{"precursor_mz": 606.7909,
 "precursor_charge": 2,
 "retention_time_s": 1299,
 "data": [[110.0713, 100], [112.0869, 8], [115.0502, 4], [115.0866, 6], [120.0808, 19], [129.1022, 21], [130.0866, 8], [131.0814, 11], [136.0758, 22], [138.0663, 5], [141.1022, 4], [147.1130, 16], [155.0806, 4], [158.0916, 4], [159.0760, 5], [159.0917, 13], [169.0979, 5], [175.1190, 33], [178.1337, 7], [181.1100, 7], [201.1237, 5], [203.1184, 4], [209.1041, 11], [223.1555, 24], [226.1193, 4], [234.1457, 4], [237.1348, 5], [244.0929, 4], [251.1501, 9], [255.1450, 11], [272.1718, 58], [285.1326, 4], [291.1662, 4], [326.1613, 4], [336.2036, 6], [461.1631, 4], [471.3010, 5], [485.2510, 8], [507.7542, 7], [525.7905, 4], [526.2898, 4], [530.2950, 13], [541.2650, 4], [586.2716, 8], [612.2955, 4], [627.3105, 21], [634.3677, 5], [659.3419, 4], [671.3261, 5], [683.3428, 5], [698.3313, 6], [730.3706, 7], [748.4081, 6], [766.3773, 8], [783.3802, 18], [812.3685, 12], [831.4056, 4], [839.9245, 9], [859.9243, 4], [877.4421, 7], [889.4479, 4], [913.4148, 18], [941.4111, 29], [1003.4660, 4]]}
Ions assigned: 175.1190 is y1; 272.1718 is y2; 627.3105 is y5; 485.2510 is y7^2; 115.0502 is b2; 244.0929 is b3; 586.2716 is b5; 812.3685 is b7; 941.4111 is b8; 158.0916 is y1-17; 255.1450 is y2-17; 766.3773 is y6-17; 913.4148 is a8; 112.0869 is imm R-17; 159.0917 is imm W
Best hit: GGEWRPEEPR (99%)
Elemental formula: C52H77N17O17
Mass error: -0.9 ppm
Cleavages seen: 6 of 9
Taxon: Homo sapiens
Order taken from the database: W4-R5, P6-E7

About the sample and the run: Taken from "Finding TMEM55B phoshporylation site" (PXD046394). The specimen is from Homo sapiens. Experimental condition: strain: U2OS; material: cells; genotype: TMEM55B wild type-GFP expression (adenovirus); treatment: sodium arsenite; dose: 300 µM; time: 2 h; extract: GFP pull-down, gel band, chymotrypsin digest. The measurements used Orbitrap Fusion Lumos as the mass spectrometer and HCD for fragmentation.